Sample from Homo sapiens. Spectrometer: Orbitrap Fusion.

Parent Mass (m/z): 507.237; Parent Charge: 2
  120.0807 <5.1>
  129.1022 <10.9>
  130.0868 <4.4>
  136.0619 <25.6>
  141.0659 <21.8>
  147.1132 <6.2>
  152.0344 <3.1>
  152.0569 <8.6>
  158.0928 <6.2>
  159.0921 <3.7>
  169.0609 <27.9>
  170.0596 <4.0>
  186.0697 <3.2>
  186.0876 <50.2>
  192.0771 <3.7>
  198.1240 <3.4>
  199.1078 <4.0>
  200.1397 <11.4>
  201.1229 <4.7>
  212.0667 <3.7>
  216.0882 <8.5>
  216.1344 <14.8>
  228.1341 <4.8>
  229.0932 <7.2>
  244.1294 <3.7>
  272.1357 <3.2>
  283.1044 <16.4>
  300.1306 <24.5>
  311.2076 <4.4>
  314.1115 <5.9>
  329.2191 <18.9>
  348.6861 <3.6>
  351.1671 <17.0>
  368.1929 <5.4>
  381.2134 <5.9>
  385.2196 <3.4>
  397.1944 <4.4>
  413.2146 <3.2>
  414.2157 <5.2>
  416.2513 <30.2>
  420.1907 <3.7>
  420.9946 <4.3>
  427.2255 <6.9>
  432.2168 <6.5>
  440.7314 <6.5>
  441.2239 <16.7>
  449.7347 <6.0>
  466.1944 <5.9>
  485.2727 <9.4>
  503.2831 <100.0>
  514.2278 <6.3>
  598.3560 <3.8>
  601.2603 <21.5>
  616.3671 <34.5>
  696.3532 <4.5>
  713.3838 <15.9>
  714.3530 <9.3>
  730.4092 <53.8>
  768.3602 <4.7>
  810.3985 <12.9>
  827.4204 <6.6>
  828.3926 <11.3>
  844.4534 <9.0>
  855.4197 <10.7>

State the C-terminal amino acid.
K, that is, lysine.

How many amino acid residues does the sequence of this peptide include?
The peptide is 9 residues long.

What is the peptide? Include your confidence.
ANNLSSLS(+79.97)K, secure

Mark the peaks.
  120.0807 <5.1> [?]
  129.1022 <10.9> [y1-H2O]
  130.0868 <4.4> [y1-NH3]
  136.0619 <25.6> [?]
  141.0659 <21.8> [?]
  147.1132 <6.2> [y1]
  152.0344 <3.1> [?]
  152.0569 <8.6> [?]
  158.0928 <6.2> [a2]
  159.0921 <3.7> [?]
  169.0609 <27.9> [b2-NH3]
  170.0596 <4.0> [?]
  186.0697 <3.2> [?]
  186.0876 <50.2> [b2]
  192.0771 <3.7> [?]
  198.1240 <3.4> [?]
  199.1078 <4.0> [?]
  200.1397 <11.4> [int. NL-CO]
  201.1229 <4.7> [int. LS]
  212.0667 <3.7> [?]
  216.0882 <8.5> [?]
  216.1344 <14.8> [y2-H3PO4]
  228.1341 <4.8> [int. NL]
  229.0932 <7.2> [int. NN]
  244.1294 <3.7> [?]
  272.1357 <3.2> [a3]
  283.1044 <16.4> [b3-NH3]
  300.1306 <24.5> [b3]
  311.2076 <4.4> [?]
  314.1115 <5.9> [y2]
  329.2191 <18.9> [y3-H3PO4]
  348.6861 <3.6> [?]
  351.1671 <17.0> [?]
  368.1929 <5.4> [?]
  381.2134 <5.9> [?]
  385.2196 <3.4> [a4]
  397.1944 <4.4> [?]
  413.2146 <3.2> [b4]
  414.2157 <5.2> [?]
  416.2513 <30.2> [y4-H3PO4]
  420.1907 <3.7> [?]
  420.9946 <4.3> [?]
  427.2255 <6.9> [?]
  432.2168 <6.5> [?]
  440.7314 <6.5> [?]
  441.2239 <16.7> [?]
  449.7347 <6.0> [?]
  466.1944 <5.9> [?]
  485.2727 <9.4> [?]
  503.2831 <100.0> [y5-H3PO4]
  514.2278 <6.3> [y4]
  598.3560 <3.8> [?]
  601.2603 <21.5> [y5]
  616.3671 <34.5> [y6-H3PO4]
  696.3532 <4.5> [?]
  713.3838 <15.9> [?]
  714.3530 <9.3> [?]
  730.4092 <53.8> [y7-H3PO4]
  768.3602 <4.7> [?]
  810.3985 <12.9> [?]
  827.4204 <6.6> [?]
  828.3926 <11.3> [y7]
  844.4534 <9.0> [y8-H3PO4]
  855.4197 <10.7> [?]

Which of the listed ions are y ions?
y1, y2, y4, y5 and y7.